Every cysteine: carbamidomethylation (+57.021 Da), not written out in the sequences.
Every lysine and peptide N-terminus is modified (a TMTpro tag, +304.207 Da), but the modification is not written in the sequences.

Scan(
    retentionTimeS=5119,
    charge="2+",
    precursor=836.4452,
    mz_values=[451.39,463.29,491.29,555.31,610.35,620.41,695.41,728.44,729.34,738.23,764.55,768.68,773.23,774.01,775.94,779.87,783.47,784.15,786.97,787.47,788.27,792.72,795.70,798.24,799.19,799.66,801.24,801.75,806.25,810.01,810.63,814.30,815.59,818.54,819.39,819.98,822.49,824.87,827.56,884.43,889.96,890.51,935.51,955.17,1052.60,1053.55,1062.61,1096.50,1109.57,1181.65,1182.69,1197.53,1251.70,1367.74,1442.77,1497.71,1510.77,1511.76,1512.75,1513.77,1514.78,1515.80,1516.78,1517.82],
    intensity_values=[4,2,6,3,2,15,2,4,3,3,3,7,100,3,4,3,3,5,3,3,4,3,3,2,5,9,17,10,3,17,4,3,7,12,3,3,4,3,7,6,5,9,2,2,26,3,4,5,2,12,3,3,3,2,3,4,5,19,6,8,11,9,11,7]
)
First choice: WEPTGYAAAVFR, probability 85%; anything else, probability 15%
Theoretical neutral mass: 1670.8741 Da; Mass error: +1.0 ppm; Matched intensity: 21%; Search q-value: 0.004; Source protein: D-alanyl-D-alanine carboxypeptidase (KY5_3125c, A0A291Q9J2); Position in protein: 278-289; Species: Streptomyces formicae; Peptide ends: one end was not made by the enzyme; Residues whose order the peaks leave open: P3-T4, G5-A7, V10-F11
Peaks accounted for: 1052.60 (y10), 620.41 (b2), 1181.65 (y11), 818.54 (b4), 827.56 (p-H2O++), 491.29 (b1), 1497.71 (b11), 819.39 (b4 13C), 1182.69 (y11 13C), 1251.70 (b9), 1053.55 (y10 13C), 463.29 (a1), 1109.57 (b7)

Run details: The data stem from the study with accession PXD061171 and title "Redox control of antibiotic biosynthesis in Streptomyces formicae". Organism of origin: Streptomyces formicae. Recorded for this sample: material: whole-cell biomass; medium: SFM agar; time: 5 days growth. enzyme=trypsin. Acquisition: CID on Orbitrap Eclipse. Low-resolution MS/MS; allow 0.5 m/z on fragment masses.